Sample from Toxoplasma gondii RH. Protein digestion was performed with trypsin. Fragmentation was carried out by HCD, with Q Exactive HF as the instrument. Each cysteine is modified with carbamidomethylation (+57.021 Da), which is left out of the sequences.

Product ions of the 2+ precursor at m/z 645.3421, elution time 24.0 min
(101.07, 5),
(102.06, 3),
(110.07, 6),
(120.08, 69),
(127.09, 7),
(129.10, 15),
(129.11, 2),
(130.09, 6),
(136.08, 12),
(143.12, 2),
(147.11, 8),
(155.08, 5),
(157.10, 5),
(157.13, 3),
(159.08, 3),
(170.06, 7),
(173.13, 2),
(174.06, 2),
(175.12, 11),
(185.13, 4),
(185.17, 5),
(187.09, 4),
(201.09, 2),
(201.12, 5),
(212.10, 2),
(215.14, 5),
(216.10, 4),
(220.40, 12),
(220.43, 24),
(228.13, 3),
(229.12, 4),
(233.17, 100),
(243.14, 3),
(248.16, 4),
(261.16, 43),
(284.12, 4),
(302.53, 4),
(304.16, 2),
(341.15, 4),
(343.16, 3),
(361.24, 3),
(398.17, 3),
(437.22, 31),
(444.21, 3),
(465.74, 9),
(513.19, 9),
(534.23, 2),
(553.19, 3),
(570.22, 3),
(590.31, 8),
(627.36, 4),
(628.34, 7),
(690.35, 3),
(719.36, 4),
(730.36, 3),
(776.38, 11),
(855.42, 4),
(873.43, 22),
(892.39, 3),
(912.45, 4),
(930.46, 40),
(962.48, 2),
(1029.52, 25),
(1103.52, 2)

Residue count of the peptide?
12 amino acid residues.

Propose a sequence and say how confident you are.
FIVGPGENDLTK (99%)

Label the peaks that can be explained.
y(1)+ at 147.11, y(2)+ at 248.16, y(3)+ at 361.24, y(5)+ at 590.31, y(6)+ at 719.36, y(7)+ at 776.38, y(8)+ at 873.43, y(8)++ at 437.22, y(9)+ at 930.46, y(9)++ at 465.74, y(10)+ at 1029.52, b(2)+ at 261.16, y(1)-H2O+ at 129.10, y(1)-NH3+ at 130.09, y(8)-H2O+ at 855.42, y(9)-H2O+ at 912.45, a(2)+ at 233.17, internal GP-CO at 127.09, internal GP at 155.08, internal VG at 157.10, internal DL-CO at 201.12, internal GPG at 212.10, internal LT at 215.14, internal DL at 229.12, internal PGE at 284.12, internal GPGE at 341.15, internal NDL at 343.16, internal PGEN at 398.17, internal PGEND at 513.19, Imm-E at 102.06, Imm-F at 120.08

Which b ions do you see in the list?
b2.